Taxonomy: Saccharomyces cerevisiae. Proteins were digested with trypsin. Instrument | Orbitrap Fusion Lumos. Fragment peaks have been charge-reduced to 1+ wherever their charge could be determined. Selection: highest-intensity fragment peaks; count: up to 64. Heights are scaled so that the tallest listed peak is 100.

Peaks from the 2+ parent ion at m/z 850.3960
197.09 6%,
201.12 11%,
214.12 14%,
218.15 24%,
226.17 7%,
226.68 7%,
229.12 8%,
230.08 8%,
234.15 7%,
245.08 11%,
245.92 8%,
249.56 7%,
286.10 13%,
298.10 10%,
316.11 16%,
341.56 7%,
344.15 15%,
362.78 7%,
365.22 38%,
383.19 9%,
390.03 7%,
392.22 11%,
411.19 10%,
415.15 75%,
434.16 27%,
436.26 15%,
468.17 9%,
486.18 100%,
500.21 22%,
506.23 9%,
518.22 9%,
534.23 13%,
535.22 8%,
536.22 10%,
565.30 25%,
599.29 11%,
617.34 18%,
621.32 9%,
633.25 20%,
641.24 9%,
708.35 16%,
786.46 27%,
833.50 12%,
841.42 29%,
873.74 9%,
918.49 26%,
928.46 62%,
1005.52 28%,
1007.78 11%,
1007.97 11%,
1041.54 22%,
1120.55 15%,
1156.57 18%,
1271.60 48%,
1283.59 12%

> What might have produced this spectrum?
EADIDDLSSHSQNLR - 99%

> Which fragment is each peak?
b3-H2O 298.10
b3 316.11
int DID 344.15
b4-H2O 411.19
y5 617.34
b6-H2O 641.24
y8 928.46
y9 1041.54
y10 1156.57
y11 1271.60

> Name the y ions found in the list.
y5, y8, y9, y10 and y11.

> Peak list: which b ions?
b3.

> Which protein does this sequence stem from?
Target of rapamycin complex 1 subunit TCO89 (TCO89, Q08921), residues 280 to 294.